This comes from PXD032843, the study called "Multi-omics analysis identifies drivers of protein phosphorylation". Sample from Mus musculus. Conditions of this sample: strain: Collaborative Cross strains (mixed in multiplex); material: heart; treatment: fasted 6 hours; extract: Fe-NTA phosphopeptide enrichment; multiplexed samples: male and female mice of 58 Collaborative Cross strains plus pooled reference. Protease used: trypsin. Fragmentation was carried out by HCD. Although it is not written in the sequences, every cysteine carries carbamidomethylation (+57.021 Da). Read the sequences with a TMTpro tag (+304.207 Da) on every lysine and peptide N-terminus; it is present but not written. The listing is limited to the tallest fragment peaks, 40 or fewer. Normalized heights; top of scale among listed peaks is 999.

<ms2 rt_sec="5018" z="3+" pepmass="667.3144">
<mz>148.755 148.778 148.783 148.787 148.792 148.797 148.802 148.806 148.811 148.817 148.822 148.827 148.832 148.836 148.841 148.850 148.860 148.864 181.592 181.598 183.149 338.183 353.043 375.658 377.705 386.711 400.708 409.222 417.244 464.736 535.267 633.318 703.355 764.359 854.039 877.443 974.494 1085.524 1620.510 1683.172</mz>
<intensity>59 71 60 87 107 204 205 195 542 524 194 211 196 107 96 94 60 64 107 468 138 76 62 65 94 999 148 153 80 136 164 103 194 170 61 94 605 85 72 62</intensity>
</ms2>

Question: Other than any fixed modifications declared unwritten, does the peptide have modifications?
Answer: Yes, this peptide carries phosphorylation on S4.

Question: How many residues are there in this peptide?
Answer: The peptide is 14 residues long.

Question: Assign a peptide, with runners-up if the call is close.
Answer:
1. DDVS[+79.9663]PQPLMTDLER (very high, 99%)

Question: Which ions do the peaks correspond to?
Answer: 417.244 is y3, 633.318 is y5, 764.359 is y6, 877.443 is y7, 974.494 is y8, 535.267 is b2, 1085.524 is y9-NH3, 703.355 is b4-H3PO4

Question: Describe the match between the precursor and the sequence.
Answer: A theoretical m/z of 667.3171 puts the error at -4.0 ppm.

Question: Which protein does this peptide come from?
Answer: Vacuolar protein sorting 13D (Vps13d, B1ART2), residues 1136 to 1149.